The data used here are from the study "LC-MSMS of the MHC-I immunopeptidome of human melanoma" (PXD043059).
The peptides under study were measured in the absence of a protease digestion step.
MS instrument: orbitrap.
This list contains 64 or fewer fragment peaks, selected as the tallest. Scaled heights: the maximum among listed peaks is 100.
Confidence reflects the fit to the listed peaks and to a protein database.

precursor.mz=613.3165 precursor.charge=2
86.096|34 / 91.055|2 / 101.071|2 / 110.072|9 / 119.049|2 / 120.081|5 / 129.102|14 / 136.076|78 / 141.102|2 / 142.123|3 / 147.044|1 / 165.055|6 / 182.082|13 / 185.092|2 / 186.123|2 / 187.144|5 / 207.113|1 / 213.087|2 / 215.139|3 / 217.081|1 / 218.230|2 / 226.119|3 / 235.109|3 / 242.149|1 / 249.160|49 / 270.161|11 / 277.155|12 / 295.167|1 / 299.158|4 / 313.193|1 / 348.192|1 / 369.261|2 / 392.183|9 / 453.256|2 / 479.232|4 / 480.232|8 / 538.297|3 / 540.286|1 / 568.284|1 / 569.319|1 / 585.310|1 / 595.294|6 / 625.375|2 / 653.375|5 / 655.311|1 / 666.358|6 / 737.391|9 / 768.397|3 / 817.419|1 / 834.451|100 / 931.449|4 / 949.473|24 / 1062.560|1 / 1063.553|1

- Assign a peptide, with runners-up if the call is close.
  1) YLDPAQRSLY [high, 99%]

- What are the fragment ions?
  834.451 y7, 136.076 imm(Y), 249.160 a2, 86.096 imm(L/I), 949.473 y8, 182.082 y1, 277.155 b2, 392.183 b3, 737.391 y6, 666.358 y5, 653.375 internal PAQRSL, 931.449 b8, 538.297 y4, 213.087 internal DP, 185.092 internal DP-CO, 101.071 imm(Q), 453.256 internal PAQR, 540.286 internal PAQRS, 295.167 y2, 1062.560 y9, 817.419 y7-NH3

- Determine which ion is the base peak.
  The ion observed at m/z 834.451 is y7. It represents the last 7 residues (PAQRSLY), charge 1+.

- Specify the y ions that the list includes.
  y1, y2, y4, y5, y6, y7, y8 and y9.

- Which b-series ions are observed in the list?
  b2, b3 and b8.